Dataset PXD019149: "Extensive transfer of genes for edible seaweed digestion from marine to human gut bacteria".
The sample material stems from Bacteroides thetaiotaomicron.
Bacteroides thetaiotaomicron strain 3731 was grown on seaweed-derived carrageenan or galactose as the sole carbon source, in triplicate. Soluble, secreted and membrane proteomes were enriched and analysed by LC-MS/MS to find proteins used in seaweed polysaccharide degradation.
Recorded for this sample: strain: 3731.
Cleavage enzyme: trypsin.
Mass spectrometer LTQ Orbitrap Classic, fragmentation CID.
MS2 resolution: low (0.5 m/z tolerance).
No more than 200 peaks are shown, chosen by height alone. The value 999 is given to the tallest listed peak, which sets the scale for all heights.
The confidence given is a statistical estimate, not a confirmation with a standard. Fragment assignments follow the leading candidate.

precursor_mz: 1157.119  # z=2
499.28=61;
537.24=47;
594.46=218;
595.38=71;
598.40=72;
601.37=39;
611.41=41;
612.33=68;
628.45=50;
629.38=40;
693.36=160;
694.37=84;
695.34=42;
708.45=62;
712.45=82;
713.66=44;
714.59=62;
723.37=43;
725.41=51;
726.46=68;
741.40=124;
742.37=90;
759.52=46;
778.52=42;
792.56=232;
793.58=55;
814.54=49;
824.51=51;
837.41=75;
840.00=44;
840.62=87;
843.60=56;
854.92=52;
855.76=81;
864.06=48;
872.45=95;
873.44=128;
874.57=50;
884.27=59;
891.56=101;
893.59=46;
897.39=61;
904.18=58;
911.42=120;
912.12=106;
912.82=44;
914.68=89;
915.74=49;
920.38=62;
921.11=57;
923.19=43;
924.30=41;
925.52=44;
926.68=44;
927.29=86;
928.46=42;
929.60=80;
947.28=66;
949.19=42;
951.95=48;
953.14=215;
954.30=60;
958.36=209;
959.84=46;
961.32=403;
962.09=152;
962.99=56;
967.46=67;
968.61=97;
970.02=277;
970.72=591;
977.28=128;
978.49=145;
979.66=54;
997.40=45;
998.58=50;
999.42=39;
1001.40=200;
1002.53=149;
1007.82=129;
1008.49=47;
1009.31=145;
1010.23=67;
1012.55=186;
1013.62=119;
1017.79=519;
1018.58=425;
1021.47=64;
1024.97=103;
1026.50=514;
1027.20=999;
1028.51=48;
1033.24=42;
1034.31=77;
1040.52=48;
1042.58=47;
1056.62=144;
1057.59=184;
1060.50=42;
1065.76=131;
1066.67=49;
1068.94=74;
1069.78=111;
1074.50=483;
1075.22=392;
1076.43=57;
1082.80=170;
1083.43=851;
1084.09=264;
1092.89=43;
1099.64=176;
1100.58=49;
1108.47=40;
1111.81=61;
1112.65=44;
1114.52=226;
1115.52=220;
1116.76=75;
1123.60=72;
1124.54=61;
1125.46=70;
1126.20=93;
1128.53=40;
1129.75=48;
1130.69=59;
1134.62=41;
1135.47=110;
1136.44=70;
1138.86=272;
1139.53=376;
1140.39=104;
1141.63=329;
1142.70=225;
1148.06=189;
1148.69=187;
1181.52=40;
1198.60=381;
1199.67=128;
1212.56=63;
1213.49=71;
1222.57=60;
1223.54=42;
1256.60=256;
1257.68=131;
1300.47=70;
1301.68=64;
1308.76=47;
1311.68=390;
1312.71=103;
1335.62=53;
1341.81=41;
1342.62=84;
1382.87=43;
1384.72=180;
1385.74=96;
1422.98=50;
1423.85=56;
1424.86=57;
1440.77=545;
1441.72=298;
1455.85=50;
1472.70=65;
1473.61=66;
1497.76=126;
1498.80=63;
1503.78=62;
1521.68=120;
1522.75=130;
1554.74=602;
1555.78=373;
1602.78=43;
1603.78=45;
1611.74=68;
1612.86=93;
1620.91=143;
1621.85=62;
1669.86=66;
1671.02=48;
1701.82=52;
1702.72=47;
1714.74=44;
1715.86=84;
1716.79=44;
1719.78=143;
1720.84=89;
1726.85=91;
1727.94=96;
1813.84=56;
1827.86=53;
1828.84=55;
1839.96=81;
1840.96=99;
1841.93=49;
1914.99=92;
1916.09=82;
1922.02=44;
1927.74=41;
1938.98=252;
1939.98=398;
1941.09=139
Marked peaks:
537.24,y5+
594.46,y6+
693.36,y7+
792.56,y8+
891.56,y9+
978.49,y10+
1141.63,y11+
1256.60,y12+
1384.72,y13+
1497.76,y14+
1554.74,y15+
1669.86,y16+
1827.86,y18+
914.68,y18++
1914.99,y19+
929.60,b10+
1057.59,b11+
1335.62,b13+
1521.68,b15+
1620.91,b16+
1719.78,b17+
873.44,y9-H2O+
1123.60,y11-H2O+
741.40,b8-H2O+
911.42,b10-H2O+
1040.52,b11-NH3+
1503.78,b15-H2O+
1602.78,b16-H2O+
1701.82,b17-H2O+
1148.06,precursor-H2O++
595.38,y6+ M+1
694.37,y7+ M+1
793.58,y8+ M+1
979.66,y10+ M+1
1142.70,y11+ M+1
1257.68,y12+ M+1
1385.74,y13+ M+1
1498.80,y14+ M+1
1522.75,b15+ M+1
1555.78,y15+ M+1
1621.85,b16+ M+1
1671.02,y16+ M+1
1720.84,b17+ M+1
1828.84,y18+ M+1
1916.09,y19+ M+1
Shortlist:
1. VTVVSGTDGLKDYSVVVGSFGVK (0.99)
Modified residues: none | Calculated mass: 2312.2264 Da | Intensity explained: 24% | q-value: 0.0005